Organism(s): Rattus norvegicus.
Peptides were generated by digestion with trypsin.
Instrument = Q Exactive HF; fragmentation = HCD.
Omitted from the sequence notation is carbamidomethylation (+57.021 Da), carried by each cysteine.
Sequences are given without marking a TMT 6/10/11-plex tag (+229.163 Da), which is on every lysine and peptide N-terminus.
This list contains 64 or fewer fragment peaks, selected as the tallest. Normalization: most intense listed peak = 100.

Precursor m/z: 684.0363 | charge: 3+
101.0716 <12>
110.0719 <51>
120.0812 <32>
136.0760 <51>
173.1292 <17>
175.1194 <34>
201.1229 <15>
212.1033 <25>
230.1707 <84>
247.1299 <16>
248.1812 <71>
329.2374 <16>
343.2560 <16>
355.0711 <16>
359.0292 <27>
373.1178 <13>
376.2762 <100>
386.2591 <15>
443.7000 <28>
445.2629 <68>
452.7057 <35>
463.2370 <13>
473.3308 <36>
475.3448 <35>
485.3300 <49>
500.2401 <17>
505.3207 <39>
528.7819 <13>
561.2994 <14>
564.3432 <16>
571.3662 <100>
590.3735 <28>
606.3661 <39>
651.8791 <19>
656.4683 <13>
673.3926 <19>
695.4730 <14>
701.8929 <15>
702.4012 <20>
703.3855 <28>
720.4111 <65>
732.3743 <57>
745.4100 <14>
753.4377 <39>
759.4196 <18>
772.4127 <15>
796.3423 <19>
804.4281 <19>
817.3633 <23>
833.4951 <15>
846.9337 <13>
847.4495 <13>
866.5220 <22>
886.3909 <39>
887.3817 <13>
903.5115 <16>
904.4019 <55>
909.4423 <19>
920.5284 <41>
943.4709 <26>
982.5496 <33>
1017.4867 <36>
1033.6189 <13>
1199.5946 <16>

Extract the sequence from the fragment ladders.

The precursor at m/z 684.0363, charge 3+, has a neutral mass of 2049.087 Da.

y series | from C-terminus | start H2O + H+ (19.018):
y1 376.2762: +357.2584 = K(+229.16)
y2 505.3207: +129.0445 = E
y3 606.3661: +101.0454 = T
y4 720.4111: +114.0450 = N
y5 833.4951: +113.0840 = L/I
y6 920.5284: +87.0333 = S
y7 1033.6189: +113.0905 = L/I
Taking the last y ion from MH+ leaves 1016.48 = a gap (residues unknown)

The b-ion series, read from the N-terminus, with a start of 1.007 (one proton):
b(n) 445.2629: +444.2556 = a gap, perhaps N + T, or Q + S, after taking off the terminal +229.16
b(n) 817.3633: +372.1004 = a gap (residues unknown)
b(n) 904.4019: +87.0386 = S
b(n) 1017.4867: +113.0848 = L/I

Sequence with mass gaps: {444.2556}{372.1004}SLLSLNTEK. Read L as L or I.

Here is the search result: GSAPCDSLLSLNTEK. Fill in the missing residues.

- (+229.16)-GSA: calculated 444.254, observed 444.2556
- PC(+57.02)D: calculated 372.110, observed 372.1004
The whole peptide comes to 2049.082 Da, against 2049.087 measured.

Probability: 99%
Ions assigned:
ion	m/z
y(1)	376.2762
cleaved tag	230.1707
b(3)	445.2629
y(4)	720.4111
b(7)	904.4019
y(6)	920.5284
b(7)-H2O	886.3909
y(3)	606.3661
y(2)	505.3207
b(8)	1017.4867
y(4)-NH3	703.3855
b(6)	817.3633
y(4)-H2O	702.4012
y(6)-NH3	903.5115
b(10)-H2O	1199.5946
y(5)	833.4951
internal-PCD	373.1178
y(7)	1033.6189